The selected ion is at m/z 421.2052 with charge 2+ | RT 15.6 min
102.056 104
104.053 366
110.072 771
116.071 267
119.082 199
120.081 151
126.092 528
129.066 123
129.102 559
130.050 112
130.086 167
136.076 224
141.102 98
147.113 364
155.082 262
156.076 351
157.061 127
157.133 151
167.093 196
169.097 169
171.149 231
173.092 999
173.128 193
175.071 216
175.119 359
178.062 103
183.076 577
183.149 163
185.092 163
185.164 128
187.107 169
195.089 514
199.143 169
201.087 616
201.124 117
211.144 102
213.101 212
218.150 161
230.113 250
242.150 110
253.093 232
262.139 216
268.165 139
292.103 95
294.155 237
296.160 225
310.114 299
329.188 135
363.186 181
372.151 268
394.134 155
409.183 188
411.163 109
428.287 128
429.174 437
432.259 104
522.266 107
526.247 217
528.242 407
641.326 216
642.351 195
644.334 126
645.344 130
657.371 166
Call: EAIDHEK (fairly confident, 85%)
Modifications: none
Theoretical neutral mass: 840.3977 Da
Error: -2.3 ppm
Bond coverage: 3 of 6
Protein: Ribosomal protein S6 kinase alpha-1 (RPS6KA1, Q15418)
Residues: 211-217
Measured neutral mass: 840.396 Da
Residues the ladder does not order: E1-A2, D4-E6
Fragment ions: 173.092 a2; 110.072 imm(H); 201.087 b2; 183.076 b2-H2O; 129.102 y1-H2O; 528.242 y4; 147.113 y1; 296.160 b3-H2O; 641.326 y5; 130.086 y1-NH3; 102.056 a1

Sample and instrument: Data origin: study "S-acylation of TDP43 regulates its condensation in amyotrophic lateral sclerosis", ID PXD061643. The sample originates from Homo sapiens. The sample: strain: SH-SY5Y; material: cells; genotype: TurboID-TDP43 wild type; extract: streptavidin pull-down. Digestion protease: trypsin. Instrument = Q Exactive; fragmentation = HCD.